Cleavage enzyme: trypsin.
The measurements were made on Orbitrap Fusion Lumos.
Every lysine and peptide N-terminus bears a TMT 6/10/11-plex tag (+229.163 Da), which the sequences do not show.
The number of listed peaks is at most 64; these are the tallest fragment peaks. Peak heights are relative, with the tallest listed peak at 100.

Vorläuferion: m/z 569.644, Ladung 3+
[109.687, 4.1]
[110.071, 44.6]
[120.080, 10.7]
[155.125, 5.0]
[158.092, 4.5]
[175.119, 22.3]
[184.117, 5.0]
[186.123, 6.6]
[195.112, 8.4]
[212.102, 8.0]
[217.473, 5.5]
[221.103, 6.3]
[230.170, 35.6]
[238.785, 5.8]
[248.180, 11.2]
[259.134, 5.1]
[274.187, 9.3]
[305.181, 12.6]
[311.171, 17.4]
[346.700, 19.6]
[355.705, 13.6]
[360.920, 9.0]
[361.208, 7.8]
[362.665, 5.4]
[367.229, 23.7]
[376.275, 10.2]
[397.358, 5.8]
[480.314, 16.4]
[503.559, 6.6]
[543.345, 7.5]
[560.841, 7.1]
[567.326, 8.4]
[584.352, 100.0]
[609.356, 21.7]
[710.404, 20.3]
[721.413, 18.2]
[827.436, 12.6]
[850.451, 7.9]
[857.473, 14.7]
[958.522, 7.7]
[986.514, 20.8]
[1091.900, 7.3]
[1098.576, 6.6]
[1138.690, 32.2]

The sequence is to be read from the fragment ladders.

The precursor at m/z 569.644, charge 3+, has a neutral mass of 1705.910 Da.

In the y series, reading runs from the C-terminus and begins at water plus a proton (19.018):
y1 175.119: +156.101 = R
y2 274.187: +99.068 = V
y? 584.352: +310.165 = a gap of unknown composition
y? 721.413: +137.061 = H
y? 850.451: +129.038 = E
y? 1098.576: +248.125 = perhaps F + T (order unknown)
What remains between the final y ion and the whole peptide (MH+)? 608.34 = a gap of unknown composition

b ions, from the N-terminus, starting at a proton (1.007):
b1 367.229: +366.222 = H with the terminal +229.16
b2 480.314: +113.085 = L/I
b3 609.356: +129.042 = E
b4 710.404: +101.048 = T
b5 857.473: +147.069 = F
b6 986.514: +129.041 = E

Sequence with mass gaps: HLETFEH<gap 310.165>VR. Each L may be isoleucine.

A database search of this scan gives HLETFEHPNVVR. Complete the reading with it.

Gap 310.165 -> PNV (310.164)
The peptide's calculated mass is 1705.910 Da.

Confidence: near certain
Annotated peaks:
175.119 → y1
274.187 → y2
584.352 → y5
721.413 → y6
361.208 → y6++
850.451 → y7
1098.576 → y9
367.229 → b1
184.117 → b1++
480.314 → b2
609.356 → b3
305.181 → b3++
710.404 → b4
355.705 → b4++
857.473 → b5
986.514 → b6
158.092 → y1-NH3
567.326 → y5-NH3
346.700 → b4-H2O++
958.522 → a6
212.102 → internal-PN
311.171 → internal-PNV
110.071 → imm H
120.080 → imm F
230.170 → intact tag